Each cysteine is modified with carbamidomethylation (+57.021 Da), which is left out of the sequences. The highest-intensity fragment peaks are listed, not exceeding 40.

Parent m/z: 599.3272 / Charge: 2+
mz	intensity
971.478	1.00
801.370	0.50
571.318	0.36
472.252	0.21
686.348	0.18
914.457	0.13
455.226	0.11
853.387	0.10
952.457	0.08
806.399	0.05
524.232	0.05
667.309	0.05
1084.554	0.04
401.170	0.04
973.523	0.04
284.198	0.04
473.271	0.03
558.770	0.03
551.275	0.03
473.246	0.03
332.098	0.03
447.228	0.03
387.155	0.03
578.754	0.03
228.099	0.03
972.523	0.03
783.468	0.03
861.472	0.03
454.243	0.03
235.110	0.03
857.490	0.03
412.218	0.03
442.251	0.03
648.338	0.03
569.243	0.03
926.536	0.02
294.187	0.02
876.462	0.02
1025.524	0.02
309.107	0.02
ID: LIGIDDVPEAR
How sure: 0.99
Modifications: none; Elemental formula: C52H88N14O18; Calculated mass: 1196.6401 Da; Matched intensity: 71%; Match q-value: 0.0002; Stretches of unproven order: P8-R11
Fragment ions: [(971.478, "y9"), (801.370, "y7"), (571.318, "y5"), (472.252, "y4"), (686.348, "y6"), (914.457, "y8"), (455.226, "y4-NH3"), (1084.554, "y10"), (284.198, "b3"), (454.243, "y4-H2O")]

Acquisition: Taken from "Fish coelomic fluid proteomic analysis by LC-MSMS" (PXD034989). Digest: trypsin. Instrument of acquisition: timsTOF Pro.